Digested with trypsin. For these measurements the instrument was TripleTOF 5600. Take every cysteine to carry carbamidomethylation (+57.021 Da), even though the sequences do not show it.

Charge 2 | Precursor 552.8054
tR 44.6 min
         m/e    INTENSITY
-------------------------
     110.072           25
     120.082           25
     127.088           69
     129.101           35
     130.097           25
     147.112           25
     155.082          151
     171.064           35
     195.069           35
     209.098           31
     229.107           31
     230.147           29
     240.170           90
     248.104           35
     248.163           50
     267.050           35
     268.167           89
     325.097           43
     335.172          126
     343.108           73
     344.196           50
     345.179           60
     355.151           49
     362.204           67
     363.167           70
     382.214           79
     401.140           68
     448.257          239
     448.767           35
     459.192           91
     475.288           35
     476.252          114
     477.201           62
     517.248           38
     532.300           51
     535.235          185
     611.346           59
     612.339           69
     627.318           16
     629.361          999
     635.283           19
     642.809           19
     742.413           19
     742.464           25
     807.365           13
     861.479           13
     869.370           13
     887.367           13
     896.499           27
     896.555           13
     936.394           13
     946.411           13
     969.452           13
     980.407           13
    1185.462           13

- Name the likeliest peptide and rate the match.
  [Gln->pyro-Glu]-QPGPLPGLNTK
Reliability: 0.99
Competing matches: none close

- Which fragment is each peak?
  y1 at 147.11, y2 at 248.16, y3 at 362.20, y4 at 475.29, y5 at 532.30, y6 at 629.36, y9^2 at 448.77, b4 at 363.17, b5 at 476.25, y1-18 at 129.10, y2-18 at 230.15, y3-18 at 344.20, y3-17 at 345.18, y6-18 at 611.35, y6-17 at 612.34, b3-18 at 248.10, a4 at 335.17, a5 at 448.26, int(PG-28) at 127.09, int(PG) at 155.08, int(GPL) at 268.17

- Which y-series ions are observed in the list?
  y1, y2, y3, y4, y5, y6 and y9.